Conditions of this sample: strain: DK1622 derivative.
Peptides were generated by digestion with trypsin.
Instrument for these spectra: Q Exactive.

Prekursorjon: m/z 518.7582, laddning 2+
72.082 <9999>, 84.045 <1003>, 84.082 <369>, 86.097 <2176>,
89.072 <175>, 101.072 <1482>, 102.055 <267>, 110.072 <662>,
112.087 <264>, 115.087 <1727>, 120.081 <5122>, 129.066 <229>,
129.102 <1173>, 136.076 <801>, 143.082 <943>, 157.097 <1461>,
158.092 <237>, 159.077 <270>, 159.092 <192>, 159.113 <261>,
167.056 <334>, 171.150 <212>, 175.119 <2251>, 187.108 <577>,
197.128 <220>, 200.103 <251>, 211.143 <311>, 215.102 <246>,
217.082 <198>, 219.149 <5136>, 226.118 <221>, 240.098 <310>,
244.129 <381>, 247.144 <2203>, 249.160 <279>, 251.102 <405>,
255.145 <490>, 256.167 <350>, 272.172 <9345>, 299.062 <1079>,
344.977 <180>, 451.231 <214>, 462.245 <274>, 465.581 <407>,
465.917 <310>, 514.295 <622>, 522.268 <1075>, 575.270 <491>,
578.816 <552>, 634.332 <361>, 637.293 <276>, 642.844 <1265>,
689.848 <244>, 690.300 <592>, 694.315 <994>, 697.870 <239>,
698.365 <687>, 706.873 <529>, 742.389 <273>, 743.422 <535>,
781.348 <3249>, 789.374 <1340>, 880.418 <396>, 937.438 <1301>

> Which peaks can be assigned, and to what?
y1 175.119
y3 451.231
y4 522.268
y5 637.293
y6 694.315
y7 781.348
y8 880.418
y9 937.438
b2 157.097
b3 256.167
y1-17 158.092
a2 129.102
internal-VS-28 159.113
internal-VS 187.108
internal-GVS-18 226.118
internal-GVS 244.129
imm. V 72.082
imm. E-18 84.045
imm. E 102.055
imm. R-17 112.087
imm. F 120.081

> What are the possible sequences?
VGVSGDAFER
P(correct): 0.99
Could also be: none

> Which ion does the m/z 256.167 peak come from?
At m/z 256.167: b3, corresponding to the first 3 residues (VGV), charge 1+.

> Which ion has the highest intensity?
It is imm. V at m/z 72.082: the immonium ion of valine.

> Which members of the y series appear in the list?
y1, y3, y4, y5, y6, y7, y8 and y9.